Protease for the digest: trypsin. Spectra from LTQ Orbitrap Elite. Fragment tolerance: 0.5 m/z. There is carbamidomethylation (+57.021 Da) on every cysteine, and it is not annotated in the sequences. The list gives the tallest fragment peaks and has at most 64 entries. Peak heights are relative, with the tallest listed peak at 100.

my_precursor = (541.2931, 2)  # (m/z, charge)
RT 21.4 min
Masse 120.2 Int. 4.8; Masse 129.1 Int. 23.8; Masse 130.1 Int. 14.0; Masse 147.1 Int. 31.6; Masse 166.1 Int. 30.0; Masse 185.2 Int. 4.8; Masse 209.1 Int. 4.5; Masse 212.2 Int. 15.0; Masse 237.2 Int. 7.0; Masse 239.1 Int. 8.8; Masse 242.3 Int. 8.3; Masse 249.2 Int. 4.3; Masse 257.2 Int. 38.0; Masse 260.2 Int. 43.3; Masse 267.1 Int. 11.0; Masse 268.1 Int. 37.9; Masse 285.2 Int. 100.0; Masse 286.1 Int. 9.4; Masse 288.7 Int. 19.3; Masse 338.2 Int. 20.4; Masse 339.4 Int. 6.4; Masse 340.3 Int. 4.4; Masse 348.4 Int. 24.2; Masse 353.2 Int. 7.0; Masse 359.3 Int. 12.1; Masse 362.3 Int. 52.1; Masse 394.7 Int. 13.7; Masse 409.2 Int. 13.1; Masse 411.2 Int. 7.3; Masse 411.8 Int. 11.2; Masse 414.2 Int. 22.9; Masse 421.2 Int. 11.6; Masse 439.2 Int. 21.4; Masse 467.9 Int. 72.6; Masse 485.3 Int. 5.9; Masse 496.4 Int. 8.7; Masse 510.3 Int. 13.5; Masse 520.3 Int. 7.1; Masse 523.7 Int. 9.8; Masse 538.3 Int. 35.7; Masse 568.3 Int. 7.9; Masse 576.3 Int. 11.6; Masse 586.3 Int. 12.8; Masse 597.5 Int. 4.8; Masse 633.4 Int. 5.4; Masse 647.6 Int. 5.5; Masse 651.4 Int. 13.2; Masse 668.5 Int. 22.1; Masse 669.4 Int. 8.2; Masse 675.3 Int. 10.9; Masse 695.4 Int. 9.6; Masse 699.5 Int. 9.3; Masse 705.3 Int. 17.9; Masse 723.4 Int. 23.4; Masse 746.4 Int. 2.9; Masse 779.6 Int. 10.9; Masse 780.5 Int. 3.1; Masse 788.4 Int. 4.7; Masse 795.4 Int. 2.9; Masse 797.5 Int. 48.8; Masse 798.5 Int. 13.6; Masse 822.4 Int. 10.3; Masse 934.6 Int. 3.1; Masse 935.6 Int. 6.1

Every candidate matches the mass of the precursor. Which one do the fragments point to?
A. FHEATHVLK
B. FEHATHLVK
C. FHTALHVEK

Result: A, FHEATHVLK.

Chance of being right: 99%
Matched peaks:
ion	m/z
y1-H2O	129.1
y1	147.1
y2-H2O	242.3
a2	257.2
y2	260.2
b2-H2O	267.1
b2	285.2
y3	359.3
b6^2	362.3
b7^2	411.8
b3	414.2
y8^2	467.9
b4	485.3
y4	496.4
b5-H2O	568.3
b5	586.3
y5	597.5
y6-NH3	651.4
y6	668.5
y6+i	669.4
b6-H2O	705.3
b6	723.4
y7	797.5
y7+i	798.5
b7	822.4
y8	934.6
b8	935.6